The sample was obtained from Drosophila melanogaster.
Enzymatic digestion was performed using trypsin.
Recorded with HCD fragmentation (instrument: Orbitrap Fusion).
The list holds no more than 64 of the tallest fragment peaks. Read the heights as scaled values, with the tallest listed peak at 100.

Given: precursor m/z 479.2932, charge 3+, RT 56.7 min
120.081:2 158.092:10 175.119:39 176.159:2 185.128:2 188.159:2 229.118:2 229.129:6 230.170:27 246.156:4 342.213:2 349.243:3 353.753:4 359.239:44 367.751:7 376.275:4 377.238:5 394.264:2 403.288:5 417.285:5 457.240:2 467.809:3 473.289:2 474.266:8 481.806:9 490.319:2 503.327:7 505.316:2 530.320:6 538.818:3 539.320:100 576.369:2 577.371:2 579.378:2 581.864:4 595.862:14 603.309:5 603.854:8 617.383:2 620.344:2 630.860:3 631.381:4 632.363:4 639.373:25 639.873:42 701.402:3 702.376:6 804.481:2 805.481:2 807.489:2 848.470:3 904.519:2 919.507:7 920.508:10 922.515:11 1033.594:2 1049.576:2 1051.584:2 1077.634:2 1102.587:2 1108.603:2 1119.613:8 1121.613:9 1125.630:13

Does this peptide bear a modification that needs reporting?
Yes; a TMT 6/10/11-plex tag on the N-terminus and a TMT 6/10/11-plex tag on K2.

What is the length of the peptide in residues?
Residues: 8.

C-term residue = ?
Arginine (R)

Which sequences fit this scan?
{"(tmt)-FK(tmt)VEDLAR": "99%"}

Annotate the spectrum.
175.12 [y1+], 246.16 [y2+], 359.24 [y3+], 474.27 [y4+], 603.31 [y5+], 702.38 [y6+], 530.32 [y7++], 377.24 [b1+], 367.75 [b2++], 417.29 [b3++], 481.81 [b4++], 1077.63 [b5+], 539.32 [b5++], 595.86 [b6++], 631.38 [b7++], 158.09 [y1-NH3+], 229.13 [y2-NH3+], 342.21 [y3-NH3+], 457.24 [y4-NH3+], 349.24 [a1+], 473.29 [p-H2O+++], 185.13 [internal LA], 229.12 [internal VE], 701.40 [internal K(tmt)VED], 120.08 [Imm-F], 230.17 [whole tag]

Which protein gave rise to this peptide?
MIP05539p (Dmel\CG31195, Q8IN49), residues 572 to 579.

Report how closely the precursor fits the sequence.
Compared with the calculated m/z (479.2940), the error amounts to -1.6 ppm.